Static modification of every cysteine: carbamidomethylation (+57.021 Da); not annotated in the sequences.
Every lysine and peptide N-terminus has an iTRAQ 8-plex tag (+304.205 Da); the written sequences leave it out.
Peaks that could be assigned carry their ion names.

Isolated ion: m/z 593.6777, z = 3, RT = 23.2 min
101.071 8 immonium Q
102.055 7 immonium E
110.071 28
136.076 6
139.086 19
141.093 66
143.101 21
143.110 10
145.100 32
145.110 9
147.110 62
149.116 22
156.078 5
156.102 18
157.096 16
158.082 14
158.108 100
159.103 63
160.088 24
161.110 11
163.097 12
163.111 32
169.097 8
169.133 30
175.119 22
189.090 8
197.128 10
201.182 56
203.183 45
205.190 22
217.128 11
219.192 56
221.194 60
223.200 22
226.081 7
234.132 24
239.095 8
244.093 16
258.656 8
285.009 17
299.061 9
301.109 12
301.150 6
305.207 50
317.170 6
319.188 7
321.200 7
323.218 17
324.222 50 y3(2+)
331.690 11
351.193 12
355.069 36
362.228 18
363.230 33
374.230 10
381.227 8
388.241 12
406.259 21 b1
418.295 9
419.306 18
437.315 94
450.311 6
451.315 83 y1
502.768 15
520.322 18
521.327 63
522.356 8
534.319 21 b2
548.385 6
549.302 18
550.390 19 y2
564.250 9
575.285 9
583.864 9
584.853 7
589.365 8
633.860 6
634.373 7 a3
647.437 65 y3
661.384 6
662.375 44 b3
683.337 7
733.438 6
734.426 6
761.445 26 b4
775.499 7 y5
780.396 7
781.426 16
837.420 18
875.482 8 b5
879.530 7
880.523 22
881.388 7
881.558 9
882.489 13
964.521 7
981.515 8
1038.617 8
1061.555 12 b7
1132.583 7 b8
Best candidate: TQQVNEGAPVK (firm, 99%)
Modifications: only the fixed ones; Formula: C63[13C]14H131N21[15N]2O24; Calculated monoisotopic mass: 1778.0148 Da; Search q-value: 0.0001; Observed mass: 1778.011 Da; Termini: one end was not made by the enzyme

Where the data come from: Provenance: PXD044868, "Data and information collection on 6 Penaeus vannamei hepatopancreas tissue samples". Sample species: Penaeus vannamei. Sample conditions: material: hepatopancreas; treatment: white spot syndrome virus infection; time: 12 h post infection. Digestion protease: trypsin. Recorded on Q Exactive HF.